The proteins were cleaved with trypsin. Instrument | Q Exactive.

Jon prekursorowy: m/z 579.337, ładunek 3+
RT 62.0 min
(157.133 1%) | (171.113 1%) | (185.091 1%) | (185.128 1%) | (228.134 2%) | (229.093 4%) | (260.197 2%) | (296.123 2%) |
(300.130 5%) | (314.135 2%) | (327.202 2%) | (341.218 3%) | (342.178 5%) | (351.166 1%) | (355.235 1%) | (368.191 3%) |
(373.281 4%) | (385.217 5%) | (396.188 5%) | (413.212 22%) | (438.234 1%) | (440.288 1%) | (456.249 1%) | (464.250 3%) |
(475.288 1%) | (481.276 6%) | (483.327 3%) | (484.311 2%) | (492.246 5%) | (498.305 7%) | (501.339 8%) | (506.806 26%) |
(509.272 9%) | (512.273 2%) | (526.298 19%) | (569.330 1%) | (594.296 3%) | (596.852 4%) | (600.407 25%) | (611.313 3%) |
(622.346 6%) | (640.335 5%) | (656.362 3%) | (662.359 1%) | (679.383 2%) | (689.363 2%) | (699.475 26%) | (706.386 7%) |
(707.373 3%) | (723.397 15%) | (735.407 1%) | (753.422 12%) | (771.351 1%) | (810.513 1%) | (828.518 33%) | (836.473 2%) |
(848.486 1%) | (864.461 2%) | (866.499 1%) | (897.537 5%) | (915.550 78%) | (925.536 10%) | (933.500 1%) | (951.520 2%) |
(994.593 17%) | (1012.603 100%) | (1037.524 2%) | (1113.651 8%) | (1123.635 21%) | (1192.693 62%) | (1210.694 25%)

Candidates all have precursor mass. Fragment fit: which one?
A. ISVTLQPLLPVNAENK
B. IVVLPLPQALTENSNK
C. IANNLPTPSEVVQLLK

Answer C: IANNLPTPSEVVQLLK. Per candidate, the matched b and y ions number 0 for A, 0 for B and 15 for C.

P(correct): 99%
Labelled peaks: 260.197 y2 | 373.281 y3 | 501.339 y4 | 600.407 y5 | 699.475 y6 | 828.518 y7 | 915.550 y8 | 1012.603 y9 | 506.806 y9^2 | 1113.651 y10 | 1210.694 y11 | 185.128 b2 | 413.212 b4 | 526.298 b5 | 1037.524 b10 | 483.327 y4-H2O | 484.311 y4-NH3 | 810.513 y7-H2O | 897.537 y8-H2O | 994.593 y9-H2O | 1192.693 y11-H2O | 596.852 y11-H2O^2 | 396.188 b4-NH3 | 509.272 b5-NH3 | 706.386 b7-H2O | 707.373 b7-NH3 | 157.133 a2 | 385.217 a4 | 498.305 a5 | 185.091 internal PS | 228.134 internal NL | 229.093 internal NN | 296.123 internal PSE-H2O | 300.130 internal ANN | 314.135 internal PSE | 327.202 internal VVQ | 341.218 internal VQL | 342.178 internal NNL | 355.235 internal QLL | 440.288 internal VVQL | 512.273 internal PSEVV